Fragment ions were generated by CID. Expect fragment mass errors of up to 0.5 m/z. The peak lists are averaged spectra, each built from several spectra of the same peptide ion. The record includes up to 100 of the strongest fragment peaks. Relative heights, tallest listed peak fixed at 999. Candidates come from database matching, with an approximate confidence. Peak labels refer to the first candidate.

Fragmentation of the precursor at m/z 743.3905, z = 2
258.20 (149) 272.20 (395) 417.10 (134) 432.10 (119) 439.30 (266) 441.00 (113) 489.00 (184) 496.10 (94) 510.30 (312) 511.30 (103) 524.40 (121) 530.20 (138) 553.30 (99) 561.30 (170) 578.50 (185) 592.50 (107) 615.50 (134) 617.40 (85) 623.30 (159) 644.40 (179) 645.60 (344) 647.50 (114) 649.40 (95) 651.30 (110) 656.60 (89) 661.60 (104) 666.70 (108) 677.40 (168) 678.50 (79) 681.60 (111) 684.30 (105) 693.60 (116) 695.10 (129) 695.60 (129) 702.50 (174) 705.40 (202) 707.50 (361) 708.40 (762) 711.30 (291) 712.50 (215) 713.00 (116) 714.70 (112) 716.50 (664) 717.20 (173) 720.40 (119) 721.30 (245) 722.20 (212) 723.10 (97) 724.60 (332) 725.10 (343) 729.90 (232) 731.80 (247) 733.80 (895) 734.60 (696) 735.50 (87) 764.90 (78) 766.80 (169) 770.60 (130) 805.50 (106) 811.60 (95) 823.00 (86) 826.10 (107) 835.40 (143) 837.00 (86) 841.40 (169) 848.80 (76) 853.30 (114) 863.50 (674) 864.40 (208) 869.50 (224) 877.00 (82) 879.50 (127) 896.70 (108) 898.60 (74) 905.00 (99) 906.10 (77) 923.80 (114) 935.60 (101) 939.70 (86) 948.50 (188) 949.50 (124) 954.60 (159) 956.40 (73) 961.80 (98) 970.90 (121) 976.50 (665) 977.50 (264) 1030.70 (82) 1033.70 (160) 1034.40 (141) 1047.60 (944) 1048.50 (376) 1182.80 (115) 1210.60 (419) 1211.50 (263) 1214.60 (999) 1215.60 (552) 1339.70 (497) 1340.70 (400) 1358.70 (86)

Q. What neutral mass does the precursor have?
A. Result 1484.766 Da; calc: (m/z − 1.00728) × 2.

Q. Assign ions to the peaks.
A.
ion	m/z
y3	439.30
y4	510.30
y5	623.30
y7	841.40
y8	954.60
y10	1214.60
b2	272.20
b6	716.50
b7	863.50
b8	976.50
b9	1047.60
b10	1210.60
b11	1339.70
y2-H2O	258.20
a5	617.40
y4 iso1	511.30
b7 iso1	864.40
b8 iso1	977.50
b9 iso1	1048.50
b10 iso1	1211.50
y10 iso1	1215.60
b11 iso1	1340.70

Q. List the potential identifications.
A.
1) RDPYLAFIAYEK [firm]

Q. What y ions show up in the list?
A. y3, y4, y5, y7, y8 and y10.

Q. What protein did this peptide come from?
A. Probable clathrin heavy chain (chc1, Q10161), residues 909 to 920.

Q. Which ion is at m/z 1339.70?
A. The m/z 1339.70 peak is b11, meaning the first 11 residues (RDPYLAFIAYE), charge 1+.

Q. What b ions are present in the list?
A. b2, b6, b7, b8, b9, b10 and b11.